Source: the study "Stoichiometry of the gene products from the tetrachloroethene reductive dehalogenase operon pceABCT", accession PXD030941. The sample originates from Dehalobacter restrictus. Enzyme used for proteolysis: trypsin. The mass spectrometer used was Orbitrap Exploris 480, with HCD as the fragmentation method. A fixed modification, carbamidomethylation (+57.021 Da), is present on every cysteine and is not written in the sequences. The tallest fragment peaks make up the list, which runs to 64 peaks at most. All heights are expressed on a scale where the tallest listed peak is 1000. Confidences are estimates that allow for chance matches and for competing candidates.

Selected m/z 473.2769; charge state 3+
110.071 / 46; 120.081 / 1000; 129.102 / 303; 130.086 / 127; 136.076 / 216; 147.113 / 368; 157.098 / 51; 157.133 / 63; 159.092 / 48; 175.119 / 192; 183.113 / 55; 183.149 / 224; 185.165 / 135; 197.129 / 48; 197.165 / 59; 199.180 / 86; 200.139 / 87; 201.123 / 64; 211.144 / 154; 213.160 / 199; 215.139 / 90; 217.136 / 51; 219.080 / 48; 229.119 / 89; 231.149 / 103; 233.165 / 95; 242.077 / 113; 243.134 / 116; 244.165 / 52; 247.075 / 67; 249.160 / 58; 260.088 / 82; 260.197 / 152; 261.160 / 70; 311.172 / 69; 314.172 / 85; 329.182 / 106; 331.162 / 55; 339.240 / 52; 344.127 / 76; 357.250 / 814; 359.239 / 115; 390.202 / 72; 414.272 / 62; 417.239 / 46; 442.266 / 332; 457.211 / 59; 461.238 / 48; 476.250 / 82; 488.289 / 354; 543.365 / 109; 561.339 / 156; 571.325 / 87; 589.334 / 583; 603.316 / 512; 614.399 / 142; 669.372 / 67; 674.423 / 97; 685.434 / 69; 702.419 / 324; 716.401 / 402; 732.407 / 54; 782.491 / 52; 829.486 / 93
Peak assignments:
120.081,imm F
357.250,y3
589.334,b5
603.316,y5
716.401,y6
147.113,y1
488.289,y4
442.266,b4
702.419,b6
129.102,y1-H2O
183.149,int. PL-CO
561.339,a5
211.144,int. PL
260.197,y2
130.086,y1-NH3
329.182,b3
674.423,a6
233.165,int. LF-CO
829.486,y7
229.119,int. LD
571.325,b5-H2O
200.139,b2
314.172,int. AEL
344.127,int. DMP
390.202,int. ELF
261.160,int. LF
311.172,b3-H2O
247.075,int. DM
201.123,int. LD-CO
414.272,a4
457.211,int. LDMP
183.113,b2-NH3
339.240,y3-H2O
219.080,int. DM-CO
461.238,int. AELF
Possible identities:
1) KAELFLLDMPLK, near certain, 99%
Modifications: none; Theoretical neutral mass: 1416.8051 Da; Matched intensity: 74%; Bonds covered: 10 of 11; Protein: o-succinylbenzoate synthase (menC, A0A857DIW9); Residues: 5-16; Taxon: Dehalobacter restrictus; Precursor neutral mass: 1416.809 Da
Probable co-eluting peptide: LEIDYPAAAILAR [z=3] - y1 175.119, b2 243.134, y3 359.239, y5 543.365, y6 614.399, y7 685.434, y8 782.491